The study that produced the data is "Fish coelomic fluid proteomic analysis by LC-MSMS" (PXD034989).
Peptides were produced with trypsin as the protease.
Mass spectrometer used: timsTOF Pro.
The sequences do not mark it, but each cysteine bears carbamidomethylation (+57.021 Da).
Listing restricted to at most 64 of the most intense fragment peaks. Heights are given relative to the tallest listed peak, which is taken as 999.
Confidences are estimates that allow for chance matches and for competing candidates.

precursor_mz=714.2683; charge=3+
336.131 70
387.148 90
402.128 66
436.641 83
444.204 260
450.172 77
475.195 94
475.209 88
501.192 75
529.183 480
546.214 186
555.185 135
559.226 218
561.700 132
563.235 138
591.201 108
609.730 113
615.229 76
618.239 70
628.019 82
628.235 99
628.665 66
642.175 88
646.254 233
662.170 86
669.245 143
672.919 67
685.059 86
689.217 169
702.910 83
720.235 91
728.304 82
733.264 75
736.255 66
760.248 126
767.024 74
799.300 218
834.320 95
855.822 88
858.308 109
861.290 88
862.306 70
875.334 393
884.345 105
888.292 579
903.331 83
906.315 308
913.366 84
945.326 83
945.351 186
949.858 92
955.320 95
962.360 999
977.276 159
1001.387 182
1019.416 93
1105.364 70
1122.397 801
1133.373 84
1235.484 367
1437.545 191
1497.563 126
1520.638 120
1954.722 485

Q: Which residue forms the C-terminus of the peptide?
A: Residue: lysine (K).

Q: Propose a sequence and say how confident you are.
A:
* WGMGNCAELCSNDSDCHK: 99%

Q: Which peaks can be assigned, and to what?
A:
444.204	y3
559.226	y4
646.254	y5
875.334	y7
962.360	y8
1122.397	y9
561.700	y9^2
1235.484	y10
618.239	y10^2
1954.722	y17
546.214	b5
906.315	b8
1019.416	b9
858.308	y7-17
945.326	y8-17
1105.364	y9-17
609.730	y10-17^2
529.183	b5-17
689.217	b6-17
760.248	b7-17
1001.387	b9-18
475.195	int. LCSN

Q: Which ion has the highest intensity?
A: The annotation at m/z 962.360 is y8, which stands for the last 8 residues (SNDSDCHK), charge 1+.

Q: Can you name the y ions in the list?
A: y3, y4, y5, y7, y8, y9, y10 and y17.

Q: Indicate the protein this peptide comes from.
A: WAP domain-containing protein (A0A674CPY1, Salmo trutta), residues 129 to 146; it is shared, with other genes numbering 1.

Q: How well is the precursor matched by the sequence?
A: Compared with the calculated m/z (714.2695), the error amounts to -1.7 ppm.